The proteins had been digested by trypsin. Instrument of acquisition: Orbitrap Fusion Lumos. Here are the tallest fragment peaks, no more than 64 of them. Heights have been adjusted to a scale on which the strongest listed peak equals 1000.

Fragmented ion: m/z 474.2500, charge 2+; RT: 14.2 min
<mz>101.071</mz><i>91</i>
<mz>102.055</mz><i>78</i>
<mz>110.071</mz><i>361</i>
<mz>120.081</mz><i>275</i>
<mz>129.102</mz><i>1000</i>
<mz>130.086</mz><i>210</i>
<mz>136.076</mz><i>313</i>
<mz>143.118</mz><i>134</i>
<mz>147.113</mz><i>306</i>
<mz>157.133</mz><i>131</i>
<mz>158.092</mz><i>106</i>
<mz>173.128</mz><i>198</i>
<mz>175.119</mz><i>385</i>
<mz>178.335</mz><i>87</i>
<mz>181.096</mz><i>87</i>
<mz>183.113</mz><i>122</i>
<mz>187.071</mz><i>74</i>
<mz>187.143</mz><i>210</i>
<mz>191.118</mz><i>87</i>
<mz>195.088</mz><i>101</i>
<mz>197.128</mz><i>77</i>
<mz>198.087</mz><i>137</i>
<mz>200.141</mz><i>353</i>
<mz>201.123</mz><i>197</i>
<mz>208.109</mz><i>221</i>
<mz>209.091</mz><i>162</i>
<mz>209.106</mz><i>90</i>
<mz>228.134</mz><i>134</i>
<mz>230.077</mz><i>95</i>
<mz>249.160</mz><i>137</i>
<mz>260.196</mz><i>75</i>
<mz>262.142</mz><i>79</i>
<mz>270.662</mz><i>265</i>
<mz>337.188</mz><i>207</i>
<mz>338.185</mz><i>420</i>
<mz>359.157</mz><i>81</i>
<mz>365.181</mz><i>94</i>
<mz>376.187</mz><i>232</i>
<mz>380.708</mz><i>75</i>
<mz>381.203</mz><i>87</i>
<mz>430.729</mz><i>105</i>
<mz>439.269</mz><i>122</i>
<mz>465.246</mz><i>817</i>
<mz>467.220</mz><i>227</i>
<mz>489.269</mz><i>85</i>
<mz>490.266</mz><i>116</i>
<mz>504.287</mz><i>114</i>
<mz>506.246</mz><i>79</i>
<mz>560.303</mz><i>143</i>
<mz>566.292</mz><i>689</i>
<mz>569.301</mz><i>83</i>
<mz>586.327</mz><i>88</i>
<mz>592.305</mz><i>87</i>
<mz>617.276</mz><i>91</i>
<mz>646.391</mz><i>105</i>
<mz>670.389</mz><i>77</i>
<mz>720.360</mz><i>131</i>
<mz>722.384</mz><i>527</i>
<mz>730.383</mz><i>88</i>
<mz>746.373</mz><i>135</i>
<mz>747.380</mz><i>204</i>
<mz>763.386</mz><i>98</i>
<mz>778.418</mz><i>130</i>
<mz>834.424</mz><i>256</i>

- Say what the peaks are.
  175.119 y1 | 338.185 y2 | 467.220 y3 | 566.292 y4 | 722.384 y6 | 158.092 y1-NH3 | 208.109 b2-H2O | 209.091 b2-NH3 | 365.181 b4-NH3 | 592.305 b6-H2O | 101.071 a1 | 465.246 p-H2O^2+ | 102.055 imm E | 136.076 imm Y

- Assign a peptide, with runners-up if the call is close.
  1) QPGVVEYR: near certain

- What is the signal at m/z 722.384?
  The ion observed at m/z 722.384 is y6. It represents the last 6 residues (GVVEYR), charge 1+.

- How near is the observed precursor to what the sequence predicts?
  Error in ppm: -1.9 (calculated m/z 474.2509).